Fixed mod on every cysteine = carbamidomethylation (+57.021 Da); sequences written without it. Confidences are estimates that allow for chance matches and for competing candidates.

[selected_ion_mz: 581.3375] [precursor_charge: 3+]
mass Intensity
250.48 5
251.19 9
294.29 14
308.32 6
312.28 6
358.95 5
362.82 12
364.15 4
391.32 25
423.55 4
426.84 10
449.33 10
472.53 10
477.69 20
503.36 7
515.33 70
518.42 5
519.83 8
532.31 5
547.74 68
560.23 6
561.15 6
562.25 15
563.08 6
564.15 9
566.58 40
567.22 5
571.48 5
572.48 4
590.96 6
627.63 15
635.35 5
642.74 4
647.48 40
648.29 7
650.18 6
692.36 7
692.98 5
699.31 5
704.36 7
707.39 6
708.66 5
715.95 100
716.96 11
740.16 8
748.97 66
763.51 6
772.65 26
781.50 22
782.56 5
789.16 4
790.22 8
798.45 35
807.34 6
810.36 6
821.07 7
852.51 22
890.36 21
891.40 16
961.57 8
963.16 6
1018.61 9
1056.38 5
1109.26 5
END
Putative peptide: TPLHLAAWAGHVELVK [high, 99%]
Elemental formula: C82H128N22O20
Monoisotopic mass: 1740.9675 Da
Intensity explained: 71%
Cleavages seen: 13 of 15
Organism: Oryza sativa
Residues the ladder does not order: H11-V12
Peak identities:
294.29,y5++ or b3-H2O+
312.28,b3+
362.82,y6++
391.32,y7++
426.84,y8++
449.33,b4+
472.53,b9-H2O++
477.69,y13+++
515.33,y14+++
519.83,y9++
547.74,y15+++
562.25,b5+
563.08,b5+ 13C
590.96,y11++
627.63,b12++
647.48,y12++
692.36,b13++
704.36,b7+
715.95,y13++
740.16,b14-H2O++
748.97,b14++
772.65,y14++
781.50,y7+
782.56,y7+ 13C
798.45,b15++
821.07,y15++
852.51,y8+
961.57,b9+
1018.61,b10+

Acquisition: The sample derives from Oryza sativa. The sample: material: undifferentiated cultured cells; extract: tryptic digest; fraction: IEF fraction 5. The proteins were cleaved with trypsin. The mass spectrometer used for acquisition was LTQ Orbitrap. Fragment m/z values are accurate only to about 0.5.